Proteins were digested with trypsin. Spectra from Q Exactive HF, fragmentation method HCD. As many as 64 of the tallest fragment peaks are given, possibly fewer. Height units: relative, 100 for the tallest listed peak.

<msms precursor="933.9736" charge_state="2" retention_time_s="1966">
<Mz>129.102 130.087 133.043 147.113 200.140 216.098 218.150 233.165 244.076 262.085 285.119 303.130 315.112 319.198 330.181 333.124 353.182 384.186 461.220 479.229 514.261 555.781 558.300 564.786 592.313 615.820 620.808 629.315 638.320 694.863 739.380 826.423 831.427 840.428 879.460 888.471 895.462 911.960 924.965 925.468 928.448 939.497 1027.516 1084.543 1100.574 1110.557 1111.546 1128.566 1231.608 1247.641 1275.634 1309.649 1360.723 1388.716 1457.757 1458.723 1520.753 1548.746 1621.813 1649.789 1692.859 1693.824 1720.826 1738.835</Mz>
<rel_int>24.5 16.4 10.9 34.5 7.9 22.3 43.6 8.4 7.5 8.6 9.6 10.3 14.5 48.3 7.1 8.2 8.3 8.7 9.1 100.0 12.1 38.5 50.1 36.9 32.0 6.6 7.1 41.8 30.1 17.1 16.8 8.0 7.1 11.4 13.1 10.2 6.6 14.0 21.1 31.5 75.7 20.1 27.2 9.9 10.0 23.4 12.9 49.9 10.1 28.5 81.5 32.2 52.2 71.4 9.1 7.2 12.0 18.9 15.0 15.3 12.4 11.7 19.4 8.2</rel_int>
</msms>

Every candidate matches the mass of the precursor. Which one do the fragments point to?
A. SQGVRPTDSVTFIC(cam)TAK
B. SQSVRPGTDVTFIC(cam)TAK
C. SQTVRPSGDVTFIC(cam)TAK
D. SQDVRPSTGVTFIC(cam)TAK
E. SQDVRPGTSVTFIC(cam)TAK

Chosen: B (SQSVRPGTDVTFIC(cam)TAK). The b and y ion matches total 22 for A, 25 for B, 23 for C, 22 for D and 22 for E.

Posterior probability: 0.99
Fragment assignments: 479.229 is y4 | 1275.634 is b12 | 928.448 is b9 | 1388.716 is b13 | 1360.723 is a13 | 558.300 is b5 | 1128.566 is b11 | 319.198 is y3 | 218.150 is y2 | 629.315 is b12-H2O++ | 555.781 is b11-H2O++ | 564.786 is b11++ | 147.113 is y1 | 1309.649 is y12 | 592.313 is y5 | 925.468 is prec-NH3++ | 638.320 is b12++ | 1247.641 is a12 | 1027.516 is b10 | 129.102 is y1-H2O | 1110.557 is b11-H2O | 216.098 is b2 | 924.965 is prec-H2O++ | 939.497 is y8 | 1720.826 is b16 | 1548.746 is b14 | 694.863 is b13++ | 739.380 is y6 | 130.087 is y1-NH3 | 1649.789 is b15 | 315.112 is C(cam)TA-H2O internal | 1111.546 is b11-NH3 | 514.261 is b10++ | 1520.753 is a14 | 840.428 is y7 | 133.043 is imm. C(cam) | 303.130 is b3 | 1100.574 is a11 | 285.119 is b3-H2O | 461.220 is y4-H2O | 384.186 is b4-H2O | 262.085 is C(cam)T internal | 333.124 is C(cam)TA internal | 826.423 is y15++ | 200.140 is y2-H2O | 244.076 is C(cam)T-H2O internal